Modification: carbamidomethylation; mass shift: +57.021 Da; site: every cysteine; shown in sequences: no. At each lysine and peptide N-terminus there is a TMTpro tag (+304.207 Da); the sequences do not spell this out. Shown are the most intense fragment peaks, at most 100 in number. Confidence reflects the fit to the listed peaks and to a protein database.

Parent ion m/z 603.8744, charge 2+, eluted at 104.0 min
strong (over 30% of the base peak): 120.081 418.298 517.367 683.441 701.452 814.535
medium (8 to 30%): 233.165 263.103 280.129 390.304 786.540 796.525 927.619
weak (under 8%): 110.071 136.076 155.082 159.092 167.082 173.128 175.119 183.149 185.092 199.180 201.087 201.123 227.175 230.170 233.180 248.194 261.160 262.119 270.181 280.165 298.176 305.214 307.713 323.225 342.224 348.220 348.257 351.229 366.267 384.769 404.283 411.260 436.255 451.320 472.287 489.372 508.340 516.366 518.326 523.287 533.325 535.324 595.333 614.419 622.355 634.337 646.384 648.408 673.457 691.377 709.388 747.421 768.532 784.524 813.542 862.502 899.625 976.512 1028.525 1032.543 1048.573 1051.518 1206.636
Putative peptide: IVPSLLFN
Est. probability: 98%
Competing matches: none close
Modified residues: only the fixed ones | Calculated monoisotopic mass: 1205.7345 Da | Error: -0.2 ppm | Explained intensity: 87% | Observed mass: 1205.734 Da | Order taken from the database: F7-N8
Assigned peaks: 120.081 [imm F], 167.082 [int(PS-H2O)], 173.128 [int(SL-CO)], 185.092 [int(PS)], 199.180 [int(LL-CO)], 201.123 [int(SL)], 227.175 [int(LL)], 233.165 [int(LF-CO)], 261.160 [int(LF)], 262.119 [y2-H2O], 263.103 [y2-NH3], 280.129 [y2], 280.165 [int(PSL-H2O)], 298.176 [int(PSL)], 305.214 [cleaved tag], 390.304 [a1], 411.260 [int(PSLL)], 418.298 [b1], 489.372 [a2], 517.367 [b2], 614.419 [b3], 673.457 [a4], 683.441 [b4-H2O], 701.452 [b4], 786.540 [a5], 796.525 [b5-H2O], 814.535 [b5], 899.625 [a6], 927.619 [b6]

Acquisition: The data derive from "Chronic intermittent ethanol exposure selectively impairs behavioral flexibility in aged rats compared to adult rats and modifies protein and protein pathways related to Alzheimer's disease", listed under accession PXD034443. Sample: Rattus norvegicus. The sample: material: hippocampus; time: young adult (8 weeks old at start); tmt mix: ethanol gavage and water gavage rats; fraction: 22. Digestion protease: trypsin. The experiment used Q Exactive HF as its mass spectrometer.